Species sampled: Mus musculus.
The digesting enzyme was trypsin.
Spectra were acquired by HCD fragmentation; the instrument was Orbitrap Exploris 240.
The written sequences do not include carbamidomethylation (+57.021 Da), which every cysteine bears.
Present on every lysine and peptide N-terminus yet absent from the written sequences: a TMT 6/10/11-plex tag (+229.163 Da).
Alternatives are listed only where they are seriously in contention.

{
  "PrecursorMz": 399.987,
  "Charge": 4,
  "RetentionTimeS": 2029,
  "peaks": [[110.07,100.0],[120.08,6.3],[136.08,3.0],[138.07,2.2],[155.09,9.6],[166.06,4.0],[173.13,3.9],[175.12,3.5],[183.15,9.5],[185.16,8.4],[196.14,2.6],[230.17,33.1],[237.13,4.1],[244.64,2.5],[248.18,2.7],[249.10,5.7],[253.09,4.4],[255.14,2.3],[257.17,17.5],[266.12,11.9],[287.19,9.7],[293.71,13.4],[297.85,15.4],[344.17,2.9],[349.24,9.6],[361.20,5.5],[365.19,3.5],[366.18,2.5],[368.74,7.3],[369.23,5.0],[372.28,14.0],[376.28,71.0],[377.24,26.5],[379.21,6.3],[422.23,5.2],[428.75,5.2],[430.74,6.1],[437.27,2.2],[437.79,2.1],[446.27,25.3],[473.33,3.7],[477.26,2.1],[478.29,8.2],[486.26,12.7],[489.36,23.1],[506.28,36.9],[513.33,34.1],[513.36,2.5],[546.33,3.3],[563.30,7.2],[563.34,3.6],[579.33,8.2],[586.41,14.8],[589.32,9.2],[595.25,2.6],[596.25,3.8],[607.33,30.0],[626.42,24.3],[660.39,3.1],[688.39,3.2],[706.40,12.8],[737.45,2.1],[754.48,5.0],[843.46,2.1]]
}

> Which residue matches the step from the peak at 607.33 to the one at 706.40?
Peak-to-peak difference 99.07; matches valine (V), residue mass 99.07.

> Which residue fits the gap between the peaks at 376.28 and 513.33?
The spacing comes out at 137.05. That corresponds to histidine (H), residue mass 137.06.

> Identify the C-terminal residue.
K (lysine).

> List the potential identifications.
FETVHQIHK - very high

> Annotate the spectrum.
376.28 [y1], 513.33 [y2], 257.17 [y2(2+)], 626.42 [y3], 754.48 [y4], 446.27 [y5(2+)], 297.85 [y5(3+)], 546.33 [y7(2+)], 377.24 [b1], 506.28 [b2], 607.33 [b3], 706.40 [b4], 843.46 [b5], 422.23 [b5(2+)], 486.26 [b6(2+)], 737.45 [y4-NH3], 369.23 [y4-NH3(2+)], 589.32 [b3-H2O], 688.39 [b4-H2O], 477.26 [b6-H2O(2+)], 349.24 [a1], 478.29 [a2], 579.33 [a3], 237.13 [int(VH)], 266.12 [int(HQ)], 365.19 [int(VHQ)], 379.21 [int(HQI)], 110.07 [immonium H], 120.08 [immonium F], 230.17 [tag ion]

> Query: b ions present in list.
b1, b2, b3, b4, b5 and b6.